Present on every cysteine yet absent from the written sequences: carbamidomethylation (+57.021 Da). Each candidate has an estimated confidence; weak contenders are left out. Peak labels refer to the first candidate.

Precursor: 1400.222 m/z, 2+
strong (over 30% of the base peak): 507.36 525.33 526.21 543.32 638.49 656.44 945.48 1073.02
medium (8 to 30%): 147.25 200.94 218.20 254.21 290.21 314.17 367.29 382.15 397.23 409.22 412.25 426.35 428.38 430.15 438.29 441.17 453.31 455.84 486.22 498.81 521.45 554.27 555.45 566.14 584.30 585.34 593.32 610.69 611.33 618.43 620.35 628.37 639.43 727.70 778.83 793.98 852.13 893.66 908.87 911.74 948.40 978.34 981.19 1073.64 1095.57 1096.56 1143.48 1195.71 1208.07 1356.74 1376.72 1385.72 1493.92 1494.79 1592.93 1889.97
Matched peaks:
| m/z | ion |
|---|---|
| 147.25 | y1 |
| 218.20 | y2 |
| 314.17 | b3 |
| 367.29 | b4-H2O |
| 486.22 | b5 |
| 525.33 | b6-H2O |
| 526.21 | b6-H2O M+1 |
| 543.32 | b6 |
| 618.43 | y6 |
| 628.37 | a7 |
| 638.49 | b7-H2O |
| 639.43 | b7-H2O M+1 |
| 656.44 | b7 |
| 893.66 | b10-H2O |
| 911.74 | b10 |
| 948.40 | y9 |
| 1073.02 | y22²⁺ |
| 1095.57 | y10 |
| 1096.56 | y10 M+1 |
| 1208.07 | y25²⁺ |
| 1493.92 | y14 |
| 1494.79 | y14 M+1 |
| 1592.93 | y15 |
Peptide: TVIATGLPASPGAAVGEIVFNSEEAEAAK (high, 90%)
Monoisotopic mass: 2798.4338 Da; Share of listed intensity explained: 50%; Bond coverage: 13 of 28; Precursor neutral mass: 2798.429 Da; Order not fixed by the main ion series: T1-I3, P8-S10, P11-A14, G16-V19, N21-E23, E24-A27

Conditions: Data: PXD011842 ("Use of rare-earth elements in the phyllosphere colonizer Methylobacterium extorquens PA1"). The sample was obtained from Methylorubrum extorquens PA1. Recorded for this sample: strain: PA1; material: bacterial cells. Digested with trypsin. MS2 spectra: HCD, acquired on Orbitrap Fusion. Low-resolution MS/MS; allow 0.5 m/z on fragment masses.